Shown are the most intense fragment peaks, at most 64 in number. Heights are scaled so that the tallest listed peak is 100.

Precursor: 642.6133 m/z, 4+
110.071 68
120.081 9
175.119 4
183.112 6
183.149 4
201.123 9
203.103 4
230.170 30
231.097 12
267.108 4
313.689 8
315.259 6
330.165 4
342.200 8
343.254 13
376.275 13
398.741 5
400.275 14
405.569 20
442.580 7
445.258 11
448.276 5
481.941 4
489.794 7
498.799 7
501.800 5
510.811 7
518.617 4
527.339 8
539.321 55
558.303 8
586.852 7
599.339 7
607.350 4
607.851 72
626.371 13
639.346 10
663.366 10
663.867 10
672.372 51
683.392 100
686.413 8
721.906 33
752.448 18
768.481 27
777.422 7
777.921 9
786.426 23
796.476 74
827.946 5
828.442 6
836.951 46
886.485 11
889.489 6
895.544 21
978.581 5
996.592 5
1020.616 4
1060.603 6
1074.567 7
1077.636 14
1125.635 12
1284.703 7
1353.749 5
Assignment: [TMT6plex]-IGPEGLVTEVEHGGFLGNRK[TMT6plex]
Confidence in the match: secure
Elemental formula: C109[13C]8H189N29[15N]2O33; Precursor mass error: -1.3 ppm; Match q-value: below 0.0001; Protein's organism: Mus musculus; Neutral mass: 2566.424 Da; Order not fixed by the main ion series: P3-E4, G14-R19
Labelled peaks:
  110.071 immonium H
  120.081 immonium F
  183.112 internal VT-H2O
  201.123 internal VT
  203.103 internal TE-CO
  230.170 cleaved tag
  231.097 internal TE
  267.108 internal EH
  315.259 a1
  330.165 internal VTE
  343.254 b1
  376.275 y1
  400.275 b2
  405.569 y9 3+
  510.811 y7 2+
  539.321 y8 2+
  558.303 y13 3+
  599.339 y9-NH3 2+
  607.851 y9 2+
  626.371 b4
  663.366 y10-H2O 2+
  663.867 y10-H2O 2+ isotope
  672.372 y10 2+
  683.392 b5
  686.413 y4-NH3
  721.906 y11 2+
  768.481 a6
  777.422 y12-H2O 2+
  777.921 y12-NH3 2+
  786.426 y12 2+
  796.476 b6
  827.946 y13-H2O 2+
  828.442 y13-NH3 2+
  836.951 y13 2+
  886.485 y14 2+
  895.544 b7
  978.581 b8-H2O
  996.592 b8
  1020.616 y7
  1060.603 y8-NH3
  1077.636 y8
  1125.635 b9
  1353.749 b11

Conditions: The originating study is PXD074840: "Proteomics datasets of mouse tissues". The sample was taken from Mus musculus. Sample details: strain: C57BL/6N; sex: male and female mixed in TMT set. Proteolysis: trypsin. Peptides were fragmented with HCD and the spectra were recorded on Orbitrap Exploris 240.